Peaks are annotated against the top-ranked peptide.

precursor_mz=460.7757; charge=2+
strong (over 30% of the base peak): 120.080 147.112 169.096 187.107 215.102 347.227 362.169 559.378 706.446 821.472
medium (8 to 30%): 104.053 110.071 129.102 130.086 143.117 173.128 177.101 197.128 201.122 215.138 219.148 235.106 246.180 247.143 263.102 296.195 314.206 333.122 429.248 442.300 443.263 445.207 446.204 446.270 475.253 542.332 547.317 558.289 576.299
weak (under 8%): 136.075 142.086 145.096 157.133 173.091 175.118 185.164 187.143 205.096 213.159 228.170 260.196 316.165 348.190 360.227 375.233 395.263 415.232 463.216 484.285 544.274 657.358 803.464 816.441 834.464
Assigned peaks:
ion	m/z
y1+ +K	147.112
y2+ +V	246.180
y3+ +T	347.227
y5+ +VI	559.378
y6+ +F	706.446
y7+ +D	821.472
b2+ +VD	215.102
b3+ +F	362.169
y1-H2O+	129.102
y1-NH3+	130.086
y2-H2O+	228.170
y4-H2O+	442.300
y7-H2O+	803.464
b6-H2O+	657.358
a2+	187.107
int(TV-CO)	173.128
int(VI-CO)	185.164
int(IT-CO)	187.143
int(IT-H2O)	197.128
int(TV)	201.122
int(VI)	213.159
int(IT)	215.138
int(FV-CO)	219.148
int(DF-CO)	235.106
int(FV)	247.143
int(DF)	263.102
int(VIT-H2O)	296.195
int(VIT)	314.206
int(FVI)	360.227
int(DFVI)	475.253
imm. F	120.080
Rank 1: VDFVITVK [99%]
PTMs: none | Formula: C44H73N9O12 | Mass error: -1.1 ppm | Bonds covered: 6 of 7 | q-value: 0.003 | Protein match: Skeletal aspartic acid-rich protein 2-like isoform X1 (LOC116300756, A0A6P8IFK8) | Protein positions: 187-194 | Precursor neutral mass: 919.537 Da | Residues whose order the peaks leave open: V4-I5

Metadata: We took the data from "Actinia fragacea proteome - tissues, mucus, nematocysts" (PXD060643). The biological material was derived from Actinia fragacea. Recorded for this sample: extract: SDT buffer protein extract, trypsin digest. Cleaved with trypsin. MS instrument: Q Exactive HF | fragmentation: HCD.